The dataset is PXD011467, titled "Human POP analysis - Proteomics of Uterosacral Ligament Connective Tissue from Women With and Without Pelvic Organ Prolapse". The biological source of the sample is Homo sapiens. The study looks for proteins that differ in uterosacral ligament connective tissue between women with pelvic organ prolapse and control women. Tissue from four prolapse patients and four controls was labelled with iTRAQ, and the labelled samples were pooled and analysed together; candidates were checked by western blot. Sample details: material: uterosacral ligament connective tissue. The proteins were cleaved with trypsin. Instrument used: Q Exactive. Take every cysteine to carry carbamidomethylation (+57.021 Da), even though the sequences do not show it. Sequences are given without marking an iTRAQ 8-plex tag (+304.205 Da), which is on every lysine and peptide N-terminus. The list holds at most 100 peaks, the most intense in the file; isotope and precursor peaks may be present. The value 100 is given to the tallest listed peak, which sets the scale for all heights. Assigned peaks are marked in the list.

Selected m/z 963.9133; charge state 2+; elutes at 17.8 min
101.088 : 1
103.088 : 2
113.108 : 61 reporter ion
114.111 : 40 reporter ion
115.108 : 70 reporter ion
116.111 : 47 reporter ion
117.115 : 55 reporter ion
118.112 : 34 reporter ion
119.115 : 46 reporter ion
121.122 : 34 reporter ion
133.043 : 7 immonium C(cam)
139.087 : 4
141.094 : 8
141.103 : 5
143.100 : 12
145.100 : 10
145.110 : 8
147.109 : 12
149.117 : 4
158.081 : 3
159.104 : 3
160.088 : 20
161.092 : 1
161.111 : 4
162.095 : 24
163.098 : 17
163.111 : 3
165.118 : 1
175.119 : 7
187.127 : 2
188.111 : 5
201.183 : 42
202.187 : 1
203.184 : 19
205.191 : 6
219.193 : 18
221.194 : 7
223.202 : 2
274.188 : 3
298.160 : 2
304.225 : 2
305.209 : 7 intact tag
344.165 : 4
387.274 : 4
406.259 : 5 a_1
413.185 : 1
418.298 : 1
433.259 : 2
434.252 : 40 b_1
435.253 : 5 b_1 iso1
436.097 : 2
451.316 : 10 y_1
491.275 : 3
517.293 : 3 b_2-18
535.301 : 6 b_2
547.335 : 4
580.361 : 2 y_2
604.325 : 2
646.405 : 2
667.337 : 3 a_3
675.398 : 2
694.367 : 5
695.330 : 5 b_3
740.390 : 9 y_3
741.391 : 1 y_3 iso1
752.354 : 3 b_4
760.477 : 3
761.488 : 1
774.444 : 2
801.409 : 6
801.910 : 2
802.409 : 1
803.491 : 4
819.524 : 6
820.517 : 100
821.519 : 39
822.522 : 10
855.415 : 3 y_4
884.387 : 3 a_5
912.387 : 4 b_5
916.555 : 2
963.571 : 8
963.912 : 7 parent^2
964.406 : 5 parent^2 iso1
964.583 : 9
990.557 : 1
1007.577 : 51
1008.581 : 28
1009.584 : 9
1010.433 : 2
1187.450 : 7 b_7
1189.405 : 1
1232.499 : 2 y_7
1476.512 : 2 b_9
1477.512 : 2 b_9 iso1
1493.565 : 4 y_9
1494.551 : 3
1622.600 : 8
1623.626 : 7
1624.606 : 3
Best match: ETCGCCDCEK
Confidence: 99%
PTMs: only the fixed ones
Chemical formula: C60[13C]14H123N21[15N]2O28S4
Monoisotopic mass: 1925.8201 Da
Error: -4.2 ppm
Explained intensity: 47%
Bonds covered: 9 of 9
Taxon: Homo sapiens
Neutral mass: 1925.812 Da